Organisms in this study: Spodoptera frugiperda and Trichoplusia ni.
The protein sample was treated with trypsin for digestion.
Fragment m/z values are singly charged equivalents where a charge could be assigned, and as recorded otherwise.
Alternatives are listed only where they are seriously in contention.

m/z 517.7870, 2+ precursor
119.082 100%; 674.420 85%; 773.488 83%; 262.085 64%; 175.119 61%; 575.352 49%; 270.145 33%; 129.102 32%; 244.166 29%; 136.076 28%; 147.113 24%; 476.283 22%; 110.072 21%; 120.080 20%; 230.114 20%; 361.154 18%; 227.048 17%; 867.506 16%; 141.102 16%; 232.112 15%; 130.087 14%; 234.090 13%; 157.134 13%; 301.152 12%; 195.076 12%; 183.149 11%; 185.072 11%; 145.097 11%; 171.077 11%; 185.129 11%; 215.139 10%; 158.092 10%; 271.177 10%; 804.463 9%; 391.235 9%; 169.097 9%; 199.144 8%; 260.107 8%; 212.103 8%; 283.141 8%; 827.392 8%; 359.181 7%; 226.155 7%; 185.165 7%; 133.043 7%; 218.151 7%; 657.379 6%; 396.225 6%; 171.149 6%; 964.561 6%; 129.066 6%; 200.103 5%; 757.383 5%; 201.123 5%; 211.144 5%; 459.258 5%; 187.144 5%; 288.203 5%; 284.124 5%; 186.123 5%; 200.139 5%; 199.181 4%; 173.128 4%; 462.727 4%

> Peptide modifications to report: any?
Yes. Modification entry: carbamidomethylation on C2.

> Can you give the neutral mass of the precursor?
The expression (m/z − 1.00728) × 2 evaluates to 1033.559 Da.

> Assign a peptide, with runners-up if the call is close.
TC(cam)VVVSTLR
Certainty: 99%

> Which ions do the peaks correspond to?
y_1 (175.119) | y_2 (288.203) | y_4 (476.283) | y_5 (575.352) | y_6 (674.420) | y_7 (773.488) | b_2 (262.085) | b_3 (361.154) | y_1-NH3 (158.092) | y_2-NH3 (271.177) | y_4-NH3 (459.258) | a_2 (234.090) | C(cam) immonium (133.043)